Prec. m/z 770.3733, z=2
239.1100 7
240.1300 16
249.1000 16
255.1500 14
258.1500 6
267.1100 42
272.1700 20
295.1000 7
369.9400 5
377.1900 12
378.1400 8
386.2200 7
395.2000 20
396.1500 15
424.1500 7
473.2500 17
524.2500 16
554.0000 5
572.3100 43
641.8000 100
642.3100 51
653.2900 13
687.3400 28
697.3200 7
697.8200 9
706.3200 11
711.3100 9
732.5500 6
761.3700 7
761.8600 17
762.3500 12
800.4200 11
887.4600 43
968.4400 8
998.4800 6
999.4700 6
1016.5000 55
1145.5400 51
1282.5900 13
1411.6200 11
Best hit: KEHEESLDVSNPR, 99%
Theoretical neutral mass: 1538.7325 Da; Precursor mass error: -0.3 ppm; Matched intensity: 83%; Bonds covered: 11 of 12; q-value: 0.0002; Measured neutral mass: 1538.732 Da
Ions assigned:
ion	m/z
b2-H2O	240.13
y2-NH3	255.15
b2	258.15
int EH	267.11
y2	272.17
b3-H2O	377.19
int EHE-H2O	378.14
y3	386.22
b3	395.20
int EHE	396.15
y4	473.25
b4	524.25
y5	572.31
y11 2+	641.80
b5	653.29
y6	687.34
y12-H2O 2+	697.32
y12-NH3 2+	697.82
y12 2+	706.32
p-H2O 2+	761.37
p-NH3 2+	761.86
y7	800.42
y8	887.46
b8	968.44
y9-H2O	998.48
y9-NH3	999.47
y9	1016.50
y10	1145.54
y11	1282.59
y12	1411.62

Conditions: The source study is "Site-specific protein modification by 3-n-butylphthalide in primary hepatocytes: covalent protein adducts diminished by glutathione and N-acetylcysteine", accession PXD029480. organism=Rattus norvegicus. The protease here was trypsin. The mass spectrometer was Q Exactive HF-X.